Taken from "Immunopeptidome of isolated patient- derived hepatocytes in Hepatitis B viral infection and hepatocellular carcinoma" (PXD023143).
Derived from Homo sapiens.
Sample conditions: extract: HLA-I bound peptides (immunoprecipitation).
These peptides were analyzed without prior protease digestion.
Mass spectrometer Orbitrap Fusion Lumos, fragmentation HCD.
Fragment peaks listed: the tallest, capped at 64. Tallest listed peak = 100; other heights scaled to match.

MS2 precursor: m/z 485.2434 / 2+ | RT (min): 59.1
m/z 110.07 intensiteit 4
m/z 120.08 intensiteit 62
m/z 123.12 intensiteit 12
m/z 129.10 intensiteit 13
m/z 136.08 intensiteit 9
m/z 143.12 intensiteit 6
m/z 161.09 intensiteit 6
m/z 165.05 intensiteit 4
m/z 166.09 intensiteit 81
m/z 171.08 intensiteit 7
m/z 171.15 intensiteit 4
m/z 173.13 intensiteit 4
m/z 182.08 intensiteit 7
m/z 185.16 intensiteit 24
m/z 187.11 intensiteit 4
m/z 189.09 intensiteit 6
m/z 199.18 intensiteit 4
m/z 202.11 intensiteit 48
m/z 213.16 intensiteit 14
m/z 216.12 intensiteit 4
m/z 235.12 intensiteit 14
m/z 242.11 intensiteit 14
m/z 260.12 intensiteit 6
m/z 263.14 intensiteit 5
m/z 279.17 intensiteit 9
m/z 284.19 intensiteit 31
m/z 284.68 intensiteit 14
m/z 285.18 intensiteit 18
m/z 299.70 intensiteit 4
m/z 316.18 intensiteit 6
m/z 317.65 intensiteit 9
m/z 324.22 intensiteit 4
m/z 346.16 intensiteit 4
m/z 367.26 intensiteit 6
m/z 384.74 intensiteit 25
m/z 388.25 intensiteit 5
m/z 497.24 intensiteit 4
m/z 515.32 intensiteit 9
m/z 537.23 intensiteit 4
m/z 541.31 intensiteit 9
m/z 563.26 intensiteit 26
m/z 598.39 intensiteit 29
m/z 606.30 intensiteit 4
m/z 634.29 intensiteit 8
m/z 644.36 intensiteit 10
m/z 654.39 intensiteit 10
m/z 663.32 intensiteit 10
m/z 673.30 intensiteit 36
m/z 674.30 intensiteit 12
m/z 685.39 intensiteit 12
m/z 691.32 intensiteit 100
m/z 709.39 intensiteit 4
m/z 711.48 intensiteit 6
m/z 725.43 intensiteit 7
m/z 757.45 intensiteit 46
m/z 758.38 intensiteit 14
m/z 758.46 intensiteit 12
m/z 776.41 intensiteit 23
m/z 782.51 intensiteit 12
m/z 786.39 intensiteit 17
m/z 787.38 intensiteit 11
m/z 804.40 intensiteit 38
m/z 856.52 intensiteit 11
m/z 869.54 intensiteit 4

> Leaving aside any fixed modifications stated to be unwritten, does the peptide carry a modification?
None to report.

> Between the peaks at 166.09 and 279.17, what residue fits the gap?
The gap amounts to 113.08; the matching residue is leucine or isoleucine (L/I) at residue mass 113.08.

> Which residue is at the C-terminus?
Phenylalanine [F].

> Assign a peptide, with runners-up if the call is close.
HPVDNAGLF - very strong

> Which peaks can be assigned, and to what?
691.32 is b7, 166.09 is y1, 120.08 is Imm-F, 804.40 is b8, 673.30 is b7-18, 563.26 is b5, 776.41 is a8, 786.39 is b8-18, 235.12 is b2, 787.38 is b8-17, 663.32 is a7, 317.65 is b6(2+), 279.17 is y2, 634.29 is b6, 316.18 is b3-18, 110.07 is Imm-H, 497.24 is int PVDNA, 606.30 is a6, 346.16 is b7(2+)

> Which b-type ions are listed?
b2, b5, b6, b7 and b8.

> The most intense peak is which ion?
m/z 691.32 is b7: the first 7 residues (HPVDNAG), charge 1+.

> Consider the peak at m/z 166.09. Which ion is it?
That peak, m/z 166.09, is y1: the last residue (F), charge 1+.

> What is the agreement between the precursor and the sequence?
Calculated m/z: 485.2431; error: +0.7 ppm.